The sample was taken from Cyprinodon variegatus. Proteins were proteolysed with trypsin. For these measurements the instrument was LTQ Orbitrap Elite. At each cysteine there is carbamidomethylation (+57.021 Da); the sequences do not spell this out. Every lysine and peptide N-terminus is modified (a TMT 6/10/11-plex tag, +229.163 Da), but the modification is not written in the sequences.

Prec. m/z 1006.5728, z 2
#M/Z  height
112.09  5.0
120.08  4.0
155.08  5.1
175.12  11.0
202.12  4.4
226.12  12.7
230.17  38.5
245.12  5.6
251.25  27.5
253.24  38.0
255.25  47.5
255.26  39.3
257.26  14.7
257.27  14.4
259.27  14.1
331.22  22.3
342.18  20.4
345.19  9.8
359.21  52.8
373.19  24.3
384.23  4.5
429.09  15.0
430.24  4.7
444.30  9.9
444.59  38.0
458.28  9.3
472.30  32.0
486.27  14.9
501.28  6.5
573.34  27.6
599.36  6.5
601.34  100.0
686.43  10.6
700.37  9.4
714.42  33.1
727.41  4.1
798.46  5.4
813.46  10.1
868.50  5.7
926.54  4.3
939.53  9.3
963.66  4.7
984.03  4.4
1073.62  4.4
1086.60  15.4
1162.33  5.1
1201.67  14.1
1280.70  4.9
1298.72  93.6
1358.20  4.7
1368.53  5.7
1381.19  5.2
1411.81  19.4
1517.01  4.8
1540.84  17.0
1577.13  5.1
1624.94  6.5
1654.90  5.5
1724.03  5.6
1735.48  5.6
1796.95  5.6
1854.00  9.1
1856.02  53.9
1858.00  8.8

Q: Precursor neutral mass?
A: First m/z − 1.00728, then × 2: 2011.131 Da.

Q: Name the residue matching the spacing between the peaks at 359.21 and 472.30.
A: The observed gap, 113.09, agrees with the residue mass of leucine or isoleucine (L/I), 113.08.

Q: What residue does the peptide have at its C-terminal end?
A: Arginine, R.

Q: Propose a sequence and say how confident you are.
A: ELELPGAFILGAAAAPSR (confidence 99%)

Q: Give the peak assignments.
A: imm(R-NH3) (112.09), imm(F) (120.08), internal-PG (155.08), y1 (175.12), internal-PGA (226.12), intact tag (230.17), y2-NH3 (245.12), a1 (331.22), y3-NH3 (342.18), b1 (359.21), internal-PGAF (373.19), y4 (430.24), a2 (444.30), b2 (472.30), internal-PGAFI (486.27), y5 (501.28), a3 (573.34), internal-PGAFIL (599.36), b3 (601.34), a4 (686.43), y8 (700.37), b4 (714.42), y9 (813.46), b6 (868.50), y10 (926.54), b7 (939.53), y11 (1073.62), b8 (1086.60), y13 (1201.67), y14-H2O (1280.70), y14 (1298.72), y15 (1411.81), y16 (1540.84)

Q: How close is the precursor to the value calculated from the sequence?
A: Computed m/z 1006.5725, giving +0.3 ppm error.

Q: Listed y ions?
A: y1, y4, y5, y8, y9, y10, y11, y13, y14, y15 and y16.